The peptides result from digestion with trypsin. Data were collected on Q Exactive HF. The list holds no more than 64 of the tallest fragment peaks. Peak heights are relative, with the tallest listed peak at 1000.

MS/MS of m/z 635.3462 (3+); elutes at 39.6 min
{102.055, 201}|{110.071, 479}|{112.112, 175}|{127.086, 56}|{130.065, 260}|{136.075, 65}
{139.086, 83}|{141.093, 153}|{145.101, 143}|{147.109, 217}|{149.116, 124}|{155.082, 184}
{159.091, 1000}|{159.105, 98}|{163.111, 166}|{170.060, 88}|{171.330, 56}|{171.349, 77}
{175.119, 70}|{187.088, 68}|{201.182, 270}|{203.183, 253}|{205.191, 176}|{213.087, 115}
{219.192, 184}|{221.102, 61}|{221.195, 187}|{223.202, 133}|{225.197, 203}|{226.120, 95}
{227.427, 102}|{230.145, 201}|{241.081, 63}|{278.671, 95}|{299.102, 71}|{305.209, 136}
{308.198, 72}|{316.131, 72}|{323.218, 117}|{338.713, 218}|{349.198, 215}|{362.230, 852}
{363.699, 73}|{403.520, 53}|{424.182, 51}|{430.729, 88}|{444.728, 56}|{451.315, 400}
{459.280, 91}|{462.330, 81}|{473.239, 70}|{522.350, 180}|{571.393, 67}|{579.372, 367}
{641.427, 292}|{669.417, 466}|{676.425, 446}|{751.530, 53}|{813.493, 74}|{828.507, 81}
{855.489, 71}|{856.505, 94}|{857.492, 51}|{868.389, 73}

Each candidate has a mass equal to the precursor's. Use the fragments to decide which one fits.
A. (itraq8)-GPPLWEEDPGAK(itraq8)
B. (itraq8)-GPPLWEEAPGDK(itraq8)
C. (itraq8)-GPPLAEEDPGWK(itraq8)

Answer A: (itraq8)-GPPLWEEDPGAK(itraq8). A count of matched b and y ions gives 9 for A, 5 for B and 4 for C.

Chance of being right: 0.99
Annotation:
immonium E: 102.055
immonium W: 159.091
intact tag: 305.209
y4^2: 338.713
b1: 362.230
y1: 451.315
b2: 459.280
y2: 522.350
y3: 579.372
a4: 641.427
b4: 669.417
y4: 676.425
b5: 855.489